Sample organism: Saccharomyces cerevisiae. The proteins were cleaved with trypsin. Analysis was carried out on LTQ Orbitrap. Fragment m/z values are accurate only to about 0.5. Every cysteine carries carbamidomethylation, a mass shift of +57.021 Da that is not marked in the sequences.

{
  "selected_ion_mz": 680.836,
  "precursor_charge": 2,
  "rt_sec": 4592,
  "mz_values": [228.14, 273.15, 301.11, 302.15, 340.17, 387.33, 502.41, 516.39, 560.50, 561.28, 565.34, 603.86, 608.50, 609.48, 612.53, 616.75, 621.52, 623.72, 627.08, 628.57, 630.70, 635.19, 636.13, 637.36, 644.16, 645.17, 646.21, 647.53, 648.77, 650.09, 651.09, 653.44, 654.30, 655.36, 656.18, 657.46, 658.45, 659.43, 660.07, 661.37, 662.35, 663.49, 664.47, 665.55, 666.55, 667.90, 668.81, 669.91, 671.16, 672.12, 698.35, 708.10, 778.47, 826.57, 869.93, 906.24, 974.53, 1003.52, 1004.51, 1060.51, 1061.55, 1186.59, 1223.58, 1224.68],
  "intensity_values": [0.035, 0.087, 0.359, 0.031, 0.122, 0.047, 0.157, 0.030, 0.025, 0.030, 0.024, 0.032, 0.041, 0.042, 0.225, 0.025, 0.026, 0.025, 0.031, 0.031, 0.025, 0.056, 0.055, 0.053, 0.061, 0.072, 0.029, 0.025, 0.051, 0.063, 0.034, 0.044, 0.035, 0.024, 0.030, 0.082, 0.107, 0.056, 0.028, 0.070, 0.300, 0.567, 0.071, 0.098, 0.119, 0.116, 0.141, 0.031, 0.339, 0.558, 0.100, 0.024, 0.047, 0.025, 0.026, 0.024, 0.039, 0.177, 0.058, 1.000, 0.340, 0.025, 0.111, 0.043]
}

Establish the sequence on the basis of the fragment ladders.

Precursor: m/z 680.836; charge: 2+; neutral mass: 1359.657 Da.

y-ion series, C-terminus onward, starting at 19.018 (water plus a proton):
y ion 387.33: +368.31 = residues left unassigned
y ion 516.39: +129.06 = E
y ion 663.49: +147.10 = F
y ion 778.47: +114.98 = D
y ion 1003.52: +225.05 = perhaps K/Q + P (order unknown)
y ion 1060.51: +56.99 = G
y ion 1223.58: +163.07 = Y
Taking the last y ion from MH+ leaves 137.08 = H

Start at 1.007 (a proton) and follow the b series from the N-terminus:
b2 301.11: +300.10 = perhaps H + Y, or N + W (order unknown)
b ion 698.35: +397.24 = residues left unassigned
b ion 974.53: +276.18 = perhaps E + F, or E + M(+15.99), or L/I + Y (order unknown)
b ion 1186.59: +212.06 = perhaps D + P, or L/I + V (order unknown)
Whole peptide (MH+, less water) minus the last b ion: 156.06 = R

These steps get as far as HYG[225.05]DFE[212.06]R, leaving the gaps open.

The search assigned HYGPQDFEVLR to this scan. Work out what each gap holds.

225.05 = PQ (calculated 225.111)
212.06 = VL (calculated 212.152)
Total: 1359.657 Da calculated, 1359.657 Da from the precursor.

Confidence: 99%
Fragment matches: 387.33 -> y3, 516.39 -> y4, 663.49 -> y5, 778.47 -> y6, 1003.52 -> y8, 502.41 -> y8^2, 1060.51 -> y9, 1223.58 -> y10, 612.53 -> y10^2, 301.11 -> b2, 698.35 -> b6, 974.53 -> b8, 1186.59 -> b10, 340.17 -> b3-H2O, 565.34 -> b5-H2O, 273.15 -> a2, 672.12 -> p-H2O^2, 664.47 -> y5 M+1, 1004.51 -> y8 M+1, 1061.55 -> y9 M+1, 1224.68 -> y10 M+1